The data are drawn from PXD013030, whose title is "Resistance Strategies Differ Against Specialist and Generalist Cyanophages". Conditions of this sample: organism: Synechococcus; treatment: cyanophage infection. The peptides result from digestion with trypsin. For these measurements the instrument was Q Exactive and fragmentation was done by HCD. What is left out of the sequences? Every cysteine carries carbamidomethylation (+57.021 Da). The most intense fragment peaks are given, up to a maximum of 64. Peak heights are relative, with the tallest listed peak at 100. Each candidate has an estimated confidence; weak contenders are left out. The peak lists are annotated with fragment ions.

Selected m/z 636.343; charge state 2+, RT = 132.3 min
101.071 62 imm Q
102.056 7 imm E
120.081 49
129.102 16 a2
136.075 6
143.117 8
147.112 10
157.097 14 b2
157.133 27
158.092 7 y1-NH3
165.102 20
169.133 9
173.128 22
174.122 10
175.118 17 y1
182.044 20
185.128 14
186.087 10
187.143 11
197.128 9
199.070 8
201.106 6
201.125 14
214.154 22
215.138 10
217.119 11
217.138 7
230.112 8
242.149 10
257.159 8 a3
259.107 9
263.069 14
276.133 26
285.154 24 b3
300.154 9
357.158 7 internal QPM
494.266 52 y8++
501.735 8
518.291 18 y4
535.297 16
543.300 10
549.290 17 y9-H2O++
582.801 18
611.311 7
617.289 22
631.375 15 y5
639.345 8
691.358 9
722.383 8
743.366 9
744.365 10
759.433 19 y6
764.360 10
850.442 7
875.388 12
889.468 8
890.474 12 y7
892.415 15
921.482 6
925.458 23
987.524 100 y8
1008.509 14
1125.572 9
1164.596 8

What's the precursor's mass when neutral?
M = (m/z − 1.00728) × 2 = 1270.671 Da.

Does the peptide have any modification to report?
Nope.

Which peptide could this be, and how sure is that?
1) VGQPMQITIER [0.99]

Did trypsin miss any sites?
None.

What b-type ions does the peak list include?
b2 and b3.